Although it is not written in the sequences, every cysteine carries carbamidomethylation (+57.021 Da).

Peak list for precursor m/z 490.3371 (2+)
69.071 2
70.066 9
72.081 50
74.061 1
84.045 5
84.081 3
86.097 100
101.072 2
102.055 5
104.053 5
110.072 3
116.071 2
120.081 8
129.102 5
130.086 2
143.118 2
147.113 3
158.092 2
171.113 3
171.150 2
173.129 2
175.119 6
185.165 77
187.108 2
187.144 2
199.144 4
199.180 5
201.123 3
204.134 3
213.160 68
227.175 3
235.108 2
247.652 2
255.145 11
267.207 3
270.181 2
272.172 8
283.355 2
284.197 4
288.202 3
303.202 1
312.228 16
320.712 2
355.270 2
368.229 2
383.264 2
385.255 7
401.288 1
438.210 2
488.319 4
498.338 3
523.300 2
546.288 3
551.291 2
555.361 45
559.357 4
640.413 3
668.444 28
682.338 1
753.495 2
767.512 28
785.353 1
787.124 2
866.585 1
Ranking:
- IVVLGLLPR (prob. 99%)
PTMs: none; Bond coverage: 8 of 8; Taxon: Dicentrarchus labrax; Residues whose order the peaks leave open: none
Peak labels:
- 70.066: immonium P
- 72.081: immonium V
- 86.097: immonium L/I
- 143.118: internal-LG-CO
- 158.092: y1-NH3
- 171.113: internal-LG
- 171.150: internal-VV-CO
- 175.119: y1
- 185.165: a2
- 199.144: internal-VV
- 199.180: internal-LL-CO
- 213.160: b2
- 227.175: internal-LL
- 255.145: y2-NH3
- 270.181: internal-VLG
- 272.172: y2
- 284.197: internal-LGL
- 312.228: b3
- 368.229: y3-NH3
- 383.264: internal-VLGL
- 385.255: y3
- 498.338: y4
- 555.361: y5
- 668.444: y6
- 767.512: y7
- 866.585: y8

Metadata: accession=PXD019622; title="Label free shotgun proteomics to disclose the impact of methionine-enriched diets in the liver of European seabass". Derived from Dicentrarchus labrax. Conditions of this sample: material: liver; time: 85 days of feeding. The sample was digested using trypsin. What were the spectra measured on? Q Exactive.